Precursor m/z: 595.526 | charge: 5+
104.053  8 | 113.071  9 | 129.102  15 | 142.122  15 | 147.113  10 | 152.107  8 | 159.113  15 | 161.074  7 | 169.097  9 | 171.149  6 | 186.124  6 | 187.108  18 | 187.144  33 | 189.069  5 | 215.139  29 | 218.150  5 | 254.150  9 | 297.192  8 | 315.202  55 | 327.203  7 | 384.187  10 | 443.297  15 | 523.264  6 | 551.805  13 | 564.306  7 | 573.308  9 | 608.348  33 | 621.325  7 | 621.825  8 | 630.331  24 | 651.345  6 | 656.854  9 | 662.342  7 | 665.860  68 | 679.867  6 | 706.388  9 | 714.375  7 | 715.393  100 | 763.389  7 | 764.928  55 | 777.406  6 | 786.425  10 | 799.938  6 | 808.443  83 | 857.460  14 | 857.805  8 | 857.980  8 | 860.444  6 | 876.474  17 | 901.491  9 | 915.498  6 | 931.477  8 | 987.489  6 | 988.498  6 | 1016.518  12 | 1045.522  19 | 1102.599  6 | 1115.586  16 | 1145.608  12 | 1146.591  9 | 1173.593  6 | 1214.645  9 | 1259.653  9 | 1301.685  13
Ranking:
1. LTGMAFRVPTANVSVVDLTC[Carbamidomethyl]RLEKPAK | almost certain
Modifications: carbamidomethylation on C20; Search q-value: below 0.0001; Protein match: Glyceraldehyde-3-phosphate dehydrogenase (GAPDH, P04406); Location: 228-254; Precursor neutral mass: 2972.594 Da
Marked peaks: {"immonium M": 104.05, "y1-H2O": 129.10, "y1": 147.11, "internal-VS-CO": 159.11, "internal-GM-CO": 161.07, "internal-PA": 169.10, "internal-VS": 187.11, "a2": 187.14, "internal-GM": 189.07, "b2": 215.14, "y2": 218.15, "b3-H2O": 254.15, "y3-H2O": 297.19, "y3": 315.20, "internal-PTAN": 384.19, "y4": 443.30, "y9++": 551.81, "b11-H2O++": 564.31, "b11++": 573.31, "y10++": 608.35, "b12-H2O++": 621.33, "b12-H2O++ isotope": 621.83, "b12++": 630.33, "y11-H2O++": 656.85, "y11++": 665.86, "b13++": 679.87, "y12-H2O++": 706.39, "b14-H2O++": 714.38, "y12++": 715.39, "y13++": 764.93, "b7": 777.41, "y14-NH3++": 799.94, "y14++": 808.44, "y23+++": 857.81, "y15++": 857.98, "b8": 876.47, "y24+++": 901.49, "y9": 1102.60, "b11": 1145.61, "b12": 1259.65}

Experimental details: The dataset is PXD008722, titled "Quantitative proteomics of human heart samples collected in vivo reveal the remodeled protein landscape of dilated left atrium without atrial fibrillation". In terms of species, the sample is from Homo sapiens. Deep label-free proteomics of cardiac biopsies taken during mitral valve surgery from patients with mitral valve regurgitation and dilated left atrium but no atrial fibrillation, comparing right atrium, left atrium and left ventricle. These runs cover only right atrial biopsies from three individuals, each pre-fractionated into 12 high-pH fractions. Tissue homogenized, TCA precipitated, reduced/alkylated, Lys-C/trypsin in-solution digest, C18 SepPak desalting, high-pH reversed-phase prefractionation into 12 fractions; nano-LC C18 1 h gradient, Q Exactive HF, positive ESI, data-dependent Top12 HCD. The sample: material: right atrium biopsy; clinical group: mitral valve regurgitation; fraction: 6. Protease: trypsin. Fragmentation mode: HCD.